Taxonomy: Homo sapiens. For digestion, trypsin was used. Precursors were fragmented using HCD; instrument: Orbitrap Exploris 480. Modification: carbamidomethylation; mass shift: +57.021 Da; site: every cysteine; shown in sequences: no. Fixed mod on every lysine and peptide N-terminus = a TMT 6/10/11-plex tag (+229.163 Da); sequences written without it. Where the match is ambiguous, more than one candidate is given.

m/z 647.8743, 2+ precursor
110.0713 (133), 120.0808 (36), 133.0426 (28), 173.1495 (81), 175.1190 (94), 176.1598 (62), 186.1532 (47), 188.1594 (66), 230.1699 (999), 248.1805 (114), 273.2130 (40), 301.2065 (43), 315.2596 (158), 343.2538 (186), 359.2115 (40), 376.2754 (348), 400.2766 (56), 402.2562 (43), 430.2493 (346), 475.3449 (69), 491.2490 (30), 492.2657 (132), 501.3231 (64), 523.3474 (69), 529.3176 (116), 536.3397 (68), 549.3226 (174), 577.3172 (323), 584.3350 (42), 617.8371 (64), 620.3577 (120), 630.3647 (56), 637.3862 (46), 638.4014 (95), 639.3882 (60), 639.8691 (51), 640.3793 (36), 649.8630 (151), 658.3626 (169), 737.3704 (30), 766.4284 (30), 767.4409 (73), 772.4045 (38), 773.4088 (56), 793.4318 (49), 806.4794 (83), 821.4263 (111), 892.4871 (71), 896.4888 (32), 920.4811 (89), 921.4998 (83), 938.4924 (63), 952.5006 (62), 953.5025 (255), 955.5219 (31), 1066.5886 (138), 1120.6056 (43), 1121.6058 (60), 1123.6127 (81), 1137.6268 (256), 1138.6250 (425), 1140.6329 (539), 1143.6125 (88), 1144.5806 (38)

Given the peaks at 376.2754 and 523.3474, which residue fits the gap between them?
The interval measures 147.0720 and matches phenylalanine (F), residue mass 147.0684.

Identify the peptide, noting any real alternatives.
LGEENFK (confidence 0.99)

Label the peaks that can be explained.
120.0808 is Imm-F, 230.1699 is whole tag, 315.2596 is a1, 343.2538 is b1, 376.2754 is y1, 400.2766 is b2, 501.3231 is a3, 523.3474 is y2, 529.3176 is b3, 620.3577 is y3-NH3, 630.3647 is a4, 637.3862 is y3, 658.3626 is b4, 766.4284 is y4, 772.4045 is b5, 952.5006 is y6

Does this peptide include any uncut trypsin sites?
The peptide contains none.

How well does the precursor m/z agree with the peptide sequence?
The calculated m/z equals 647.8740; accordingly, the error equals +0.5 ppm.